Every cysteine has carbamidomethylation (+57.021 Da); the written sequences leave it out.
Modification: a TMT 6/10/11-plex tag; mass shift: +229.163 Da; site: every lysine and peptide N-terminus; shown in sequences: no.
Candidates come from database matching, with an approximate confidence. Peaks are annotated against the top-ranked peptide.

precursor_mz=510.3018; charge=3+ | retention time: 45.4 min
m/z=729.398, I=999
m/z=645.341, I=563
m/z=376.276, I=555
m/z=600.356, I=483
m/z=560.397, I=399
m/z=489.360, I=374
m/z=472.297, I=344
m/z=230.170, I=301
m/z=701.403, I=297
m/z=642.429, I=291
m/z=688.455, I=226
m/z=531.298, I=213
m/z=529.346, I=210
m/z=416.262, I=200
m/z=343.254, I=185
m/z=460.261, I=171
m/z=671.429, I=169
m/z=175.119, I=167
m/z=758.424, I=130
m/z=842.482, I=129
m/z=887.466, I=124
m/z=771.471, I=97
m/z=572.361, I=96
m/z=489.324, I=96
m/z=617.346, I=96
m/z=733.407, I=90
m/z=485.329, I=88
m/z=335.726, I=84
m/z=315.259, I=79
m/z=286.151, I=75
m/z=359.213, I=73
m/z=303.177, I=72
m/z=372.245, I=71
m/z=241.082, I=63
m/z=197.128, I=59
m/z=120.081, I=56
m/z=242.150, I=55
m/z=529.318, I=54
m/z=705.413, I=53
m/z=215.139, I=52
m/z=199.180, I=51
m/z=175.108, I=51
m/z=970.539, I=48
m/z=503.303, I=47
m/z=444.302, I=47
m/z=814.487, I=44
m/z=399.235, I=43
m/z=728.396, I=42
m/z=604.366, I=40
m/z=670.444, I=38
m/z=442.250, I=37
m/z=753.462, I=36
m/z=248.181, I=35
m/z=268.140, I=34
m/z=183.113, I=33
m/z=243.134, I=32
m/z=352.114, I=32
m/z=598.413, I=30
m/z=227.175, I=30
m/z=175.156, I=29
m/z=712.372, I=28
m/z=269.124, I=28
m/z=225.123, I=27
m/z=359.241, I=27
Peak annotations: 175.12 is y1, 230.17 is whole tag, 286.15 is y2-NH3, 303.18 is y2, 359.21 is b1, 399.24 is y3-NH3, 416.26 is y3, 442.25 is b2-H2O, 460.26 is b2, 503.30 is a3, 529.35 is y4, 531.30 is b3, 617.35 is a4, 642.43 is y5, 645.34 is b4, 753.46 is y6-H2O, 758.42 is b5, 771.47 is y6, 887.47 is b6
Peptide matches:
- ETANLELLLQR | almost certain, 99%
PTMs: only the fixed ones | Elemental formula: C64[13C]4H118N17[15N]O21 | Mass error: +0.8 ppm | Bond coverage: 10 of 10 | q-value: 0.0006 | From protein: Rap guanine nucleotide exchange factor like 1 (Rapgefl1, A0A8J8XFA0) | Residues: 462-472 | Protein's organism: Rattus norvegicus | Order not fixed by the main ion series: none

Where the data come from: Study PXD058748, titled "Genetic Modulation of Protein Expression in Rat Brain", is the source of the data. organism=Rattus norvegicus. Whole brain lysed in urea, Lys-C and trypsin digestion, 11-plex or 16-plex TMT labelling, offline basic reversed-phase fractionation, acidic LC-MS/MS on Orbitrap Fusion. Sample details: material: whole brain. Cleavage enzyme: trypsin. Which instrument and fragmentation? Orbitrap Fusion and HCD.